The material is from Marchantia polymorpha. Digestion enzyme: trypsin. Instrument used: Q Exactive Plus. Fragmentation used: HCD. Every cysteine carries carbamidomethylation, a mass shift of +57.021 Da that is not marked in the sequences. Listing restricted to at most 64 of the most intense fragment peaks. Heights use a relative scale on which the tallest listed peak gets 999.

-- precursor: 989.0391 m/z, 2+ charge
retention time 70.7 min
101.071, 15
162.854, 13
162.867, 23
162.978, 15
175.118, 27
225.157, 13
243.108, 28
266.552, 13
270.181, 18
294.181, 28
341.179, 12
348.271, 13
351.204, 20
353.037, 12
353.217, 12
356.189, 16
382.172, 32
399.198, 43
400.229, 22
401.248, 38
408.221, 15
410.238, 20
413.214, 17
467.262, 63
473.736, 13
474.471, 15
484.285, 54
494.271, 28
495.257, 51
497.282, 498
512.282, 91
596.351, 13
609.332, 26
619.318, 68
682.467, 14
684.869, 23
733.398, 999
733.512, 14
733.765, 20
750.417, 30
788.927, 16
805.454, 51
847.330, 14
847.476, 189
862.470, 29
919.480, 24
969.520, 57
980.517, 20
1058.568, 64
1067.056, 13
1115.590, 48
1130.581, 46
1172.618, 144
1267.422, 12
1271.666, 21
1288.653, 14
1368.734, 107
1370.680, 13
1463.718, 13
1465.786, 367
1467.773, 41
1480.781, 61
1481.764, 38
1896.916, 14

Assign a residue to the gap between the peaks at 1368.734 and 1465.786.
The two peaks differ by 97.052; this matches proline (P), residue mass 97.053.

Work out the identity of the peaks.
175.118 = y1, 400.229 = y4, 497.282 = y5, 596.351 = y6, 750.417 = y8, 847.476 = y9, 1058.568 = y11, 1115.590 = y12, 1172.618 = y13, 1271.666 = y14, 1368.734 = y15, 684.869 = y15++, 1465.786 = y16, 733.398 = y16++, 270.181 = b3, 512.282 = b6, 609.332 = b7, 805.454 = b9, 862.470 = b10, 1130.581 = b13, 1480.781 = b17, 494.271 = b6-H2O, 495.257 = b6-NH3, 484.285 = a6, 980.517 = prec-NH3++, 243.108 = internal-GGQ, 294.181 = internal-PPV, 351.204 = internal-PPVG, 356.189 = internal-IGGQ, 408.221 = internal-PPVGG, 101.071 = imm. Q

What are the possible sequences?
1. VGIGGQPPVGGPNPPGVPPGAR - near certain, 99%